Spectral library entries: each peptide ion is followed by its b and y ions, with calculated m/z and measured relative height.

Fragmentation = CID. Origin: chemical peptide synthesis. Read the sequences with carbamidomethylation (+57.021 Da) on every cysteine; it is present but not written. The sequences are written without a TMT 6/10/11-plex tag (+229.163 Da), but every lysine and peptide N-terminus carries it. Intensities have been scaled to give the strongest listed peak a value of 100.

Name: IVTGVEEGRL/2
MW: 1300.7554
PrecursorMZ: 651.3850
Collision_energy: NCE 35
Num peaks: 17
288.203 1 y2
343.254 60 b1
345.224 60 y3
442.323 35 b2
474.267 53 y4
543.370 22 b3
585.838 79 b9++
600.392 24 b4
603.310 7 y5
699.460 51 b5
702.378 5 y6
759.400 27 y7
828.503 94 b6
860.447 47 y8
957.545 84 b7
959.516 100 y9
1014.567 11 b8

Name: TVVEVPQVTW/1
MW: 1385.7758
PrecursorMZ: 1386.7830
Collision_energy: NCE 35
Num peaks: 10
430.286 5 b2
529.355 11 b3
630.325 10 y5
658.397 58 b4
729.393 9 y6
757.466 100 b5
854.518 2 b6
982.577 12 b7
1081.646 30 b8
1182.693 18 b9

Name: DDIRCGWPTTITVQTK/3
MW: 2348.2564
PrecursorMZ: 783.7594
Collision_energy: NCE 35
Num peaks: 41
345.197 16 b1
365.208 2 b4++
376.276 23 y1
445.224 2 b5++
459.795 4 y6++
460.224 43 b2
473.734 6 b6++
477.323 19 y2
510.319 1 y7++
560.842 2 y8++
566.774 10 b7++
573.308 3 b3
605.382 28 y3
609.369 3 y9++
615.300 5 b8++
665.824 5 b9++
702.408 9 y10++
704.450 21 y4
716.348 18 b10++
729.409 7 b4
730.919 7 y11++
772.890 5 b11++
805.498 36 y5
810.935 4 y12++
823.414 16 b12++
872.948 17 b13++
888.985 7 y13++
889.440 6 b5
918.582 11 y6
936.977 18 b14++
945.527 100 y14++
946.461 42 b6
987.501 7 b15++
1003.041 10 y15++
1019.630 7 y7
1120.677 3 y8
1132.541 9 b7
1217.730 8 y9
1330.641 1 b9
1403.810 1 y10
1544.773 1 b11

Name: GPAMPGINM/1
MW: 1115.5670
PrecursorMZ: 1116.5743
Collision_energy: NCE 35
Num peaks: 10
384.244 2 b2
455.282 32 b3
531.260 19 y5
586.322 100 b4
662.300 4 y6
683.375 3 b5
740.396 18 b6
830.390 9 y8
853.480 43 b7
967.523 39 b8

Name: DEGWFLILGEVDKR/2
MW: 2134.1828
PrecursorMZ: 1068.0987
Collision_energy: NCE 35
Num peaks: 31
345.197 4 b1
474.240 11 b2
531.261 7 b3
532.377 100 y2
636.398 2 y9++
647.404 4 y3
709.932 3 y10++
717.341 16 b4
746.472 11 y4
802.972 1 y11++
831.482 15 y12++
864.409 27 b5
875.515 9 y5
896.004 58 y13++
932.536 26 y6
977.493 35 b6
981.043 16 b13++
1045.620 32 y7
1090.577 31 b7
1158.704 17 y8
1203.661 16 b8
1260.683 5 b9
1271.788 14 y9
1389.725 11 b10
1418.857 11 y10
1488.794 5 b11
1603.821 52 b12
1604.936 52 y11
1661.958 5 y12
1791.000 2 y13
1961.078 3 b13

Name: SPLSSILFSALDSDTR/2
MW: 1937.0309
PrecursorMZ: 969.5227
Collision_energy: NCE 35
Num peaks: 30
276.167 38 y2
317.202 34 b1
391.194 2 y3
414.255 2 b2
478.226 60 y4
527.339 17 b3
593.253 12 y5
614.371 23 b4
701.403 42 b5
706.337 11 y6
777.374 18 y7
811.425 6 y15++
814.487 59 b6
864.406 49 y8
927.571 72 b7
1011.474 58 y9
1074.640 50 b8
1124.558 67 y10
1161.672 24 b9
1232.709 11 b10
1237.642 21 y11
1324.674 29 y12
1345.793 18 b11
1411.706 29 y13
1460.820 90 b12
1524.790 6 y14
1547.852 4 b13
1621.843 100 y15
1662.879 93 b14
1763.927 6 b15

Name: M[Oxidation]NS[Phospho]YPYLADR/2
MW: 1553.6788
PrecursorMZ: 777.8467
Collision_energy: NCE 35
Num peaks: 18
290.146 3 y2
361.183 7 y3
377.206 7 b1
474.267 10 y4
491.249 6 b2
589.748 5 y9++
637.330 6 y5
658.247 3 b3
734.383 76 y6
821.310 2 b4
897.446 100 y7
918.363 2 b5
1064.445 4 y8
1081.426 14 b6
1178.488 8 y9
1194.510 10 b7
1265.547 5 b8
1380.574 27 b9

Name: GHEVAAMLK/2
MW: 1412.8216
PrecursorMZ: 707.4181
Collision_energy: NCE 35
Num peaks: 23
287.192 11 b1
362.203 5 b5++
376.276 72 y1
397.722 7 b6++
424.251 35 b2
431.275 2 y6++
463.242 4 b7++
489.360 50 y2
495.796 3 y7++
519.784 2 b8++
553.293 88 b3
564.326 18 y8++
620.400 54 y3
652.362 81 b4
691.437 72 y4
723.399 49 b5
762.474 100 y5
794.436 40 b6
861.543 89 y6
925.476 48 b7
990.586 47 y7
1038.560 47 b8
1127.644 21 y8

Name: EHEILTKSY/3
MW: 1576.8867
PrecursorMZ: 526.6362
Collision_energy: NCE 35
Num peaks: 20
182.081 3 y1
248.639 3 b2++
269.113 6 y2
313.689 42 y3++
359.213 1 b1
364.213 1 y4++
369.703 100 b4++
420.755 12 y5++
426.245 64 b5++
477.297 14 y6++
496.272 14 b2
625.314 24 b3
626.371 27 y3
655.398 23 b7++
698.914 6 b8++
727.419 49 y4
738.398 15 b4
840.503 27 y5
851.482 3 b5
953.587 3 y6

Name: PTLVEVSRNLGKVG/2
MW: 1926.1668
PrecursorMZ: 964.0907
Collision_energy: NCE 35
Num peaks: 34
428.271 8 b2
486.811 2 y7++
530.327 1 y8++
532.366 4 y3
541.355 12 b3
556.337 4 b8++
579.861 3 y9++
589.387 9 y4
613.359 5 b9++
640.423 11 b4
644.383 5 y10++
669.901 7 b10++
693.917 1 y11++
698.411 11 b11++
702.471 7 y5
750.459 3 y12++
769.466 29 b5
800.983 7 y13++
816.514 8 y6
868.534 34 b6
877.040 100 b12++
926.575 71 b13++
972.615 4 y7
1059.647 10 y8
1111.667 5 b8
1158.716 12 y9
1225.710 3 b9
1287.758 10 y10
1338.794 5 b10
1386.827 9 y11
1395.816 4 b11
1499.911 4 y12
1600.958 2 y13
1753.074 7 b12